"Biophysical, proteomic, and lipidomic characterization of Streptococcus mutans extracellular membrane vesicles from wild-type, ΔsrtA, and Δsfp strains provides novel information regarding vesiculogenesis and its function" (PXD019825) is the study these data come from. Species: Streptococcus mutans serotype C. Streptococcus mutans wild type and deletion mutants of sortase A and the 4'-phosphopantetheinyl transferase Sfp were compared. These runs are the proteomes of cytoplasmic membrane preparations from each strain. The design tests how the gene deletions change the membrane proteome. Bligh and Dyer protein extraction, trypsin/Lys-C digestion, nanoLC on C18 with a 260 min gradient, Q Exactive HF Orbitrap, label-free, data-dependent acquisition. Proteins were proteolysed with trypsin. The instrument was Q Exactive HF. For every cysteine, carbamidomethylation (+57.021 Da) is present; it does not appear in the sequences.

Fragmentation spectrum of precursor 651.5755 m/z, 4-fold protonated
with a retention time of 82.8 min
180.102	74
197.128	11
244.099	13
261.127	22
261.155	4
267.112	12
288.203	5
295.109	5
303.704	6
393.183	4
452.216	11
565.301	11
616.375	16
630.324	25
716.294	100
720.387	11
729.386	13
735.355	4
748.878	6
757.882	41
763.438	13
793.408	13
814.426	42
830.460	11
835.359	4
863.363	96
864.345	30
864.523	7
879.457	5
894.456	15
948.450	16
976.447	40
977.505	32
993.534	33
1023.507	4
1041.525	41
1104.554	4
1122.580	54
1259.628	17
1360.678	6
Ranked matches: {"NRDQSDFILGPTHEETFTNLIR": "high, 99%"}
Calculated monoisotopic mass: 2602.2776 Da
Error: -1.8 ppm
Explained intensity: 59%
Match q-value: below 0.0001
Protein: Proline--tRNA ligase (proS, Q8DSJ9)
Species: Streptococcus mutans
Observed mass: 2602.273 Da
Stretches of unproven order: N1-D6, G10-P11, E15-T16, T18-L20, I21-R22
Peak assignments: 288.20 is y2, 616.38 is y5, 630.32 is y10^2, 716.29 is b6, 748.88 is y13-18^2, 757.88 is y13^2, 763.44 is y6, 814.43 is y14^2, 863.36 is b7, 948.45 is a8, 976.45 is b8, 993.53 is y8, 1104.55 is y9-18, 1122.58 is y9, 1259.63 is y10, 1360.68 is y11